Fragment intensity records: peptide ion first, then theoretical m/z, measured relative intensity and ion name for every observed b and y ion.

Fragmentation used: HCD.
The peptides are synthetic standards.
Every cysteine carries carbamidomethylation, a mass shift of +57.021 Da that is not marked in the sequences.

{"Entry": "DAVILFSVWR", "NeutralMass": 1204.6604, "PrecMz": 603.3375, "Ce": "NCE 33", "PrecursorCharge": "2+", "mass": [1019.604,920.535,807.451,694.367,547.299,512.308,460.267,399.224,361.198,286.140,187.071,175.119], "ab": [0.06,0.79,1.00,0.81,0.32,0.05,0.07,0.28,0.06,0.88,0.59,0.15], "assignment": ["y8","y7","y6","y5","y4","b5","y3","b4","y2","b3","b2","y1"]}

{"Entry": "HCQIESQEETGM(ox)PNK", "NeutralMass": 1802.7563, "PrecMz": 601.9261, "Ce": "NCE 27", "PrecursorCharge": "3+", "mass": [1265.531,1141.458,1136.489,1049.457,1012.415,921.398,883.373,792.356,755.314,723.785,668.282,663.313,650.267,621.756,571.233,568.748,562.265,539.240,525.232,506.711,505.244,461.203,442.190,426.155,396.681,378.161,358.208,334.645,332.160,298.097,270.123,261.156,147.113], "ab": [0.01,0.07,0.09,0.04,0.18,0.53,0.30,0.58,0.25,0.01,1.00,0.65,0.05,0.06,0.04,0.03,0.41,0.67,0.03,0.24,0.06,0.03,0.04,0.23,0.02,0.15,0.68,0.26,0.08,0.11,0.11,0.03,0.05], "assignment": ["y11","b9","y10","y9","b8","y8","b7","y7","b6","b12(2+)","b5","y6","b11(2+)","b10(2+)","b9(2+)","y10(2+)","y5","b4","y9(2+)","b8(2+)","y4","y8(2+)","b7(2+)","b3","y7(2+)","b6(2+)","y3","b5(2+)","y6(2+)","b2","b4(2+)","y2","y1"]}

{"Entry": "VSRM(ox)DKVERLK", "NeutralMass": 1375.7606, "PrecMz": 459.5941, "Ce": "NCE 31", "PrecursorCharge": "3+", "mass": [733.366,644.409,639.353,615.835,605.271,595.837,559.293,545.341,444.269,416.721,416.298,386.756,367.187,343.209,322.708,303.139,260.197,187.108,147.113], "ab": [0.14,0.88,0.70,0.10,0.30,0.08,0.24,1.00,0.06,0.32,0.14,0.36,0.28,0.08,0.32,0.04,0.04,0.06,0.30], "assignment": ["b6","y5","y10(2+)","b10(2+)","b5","y9(2+)","b9(2+)","y4","y7(2+)","b7(2+)","y3","y6(2+)","b6(2+)","b3","y5(2+)","b5(2+)","y2","b2","y1"]}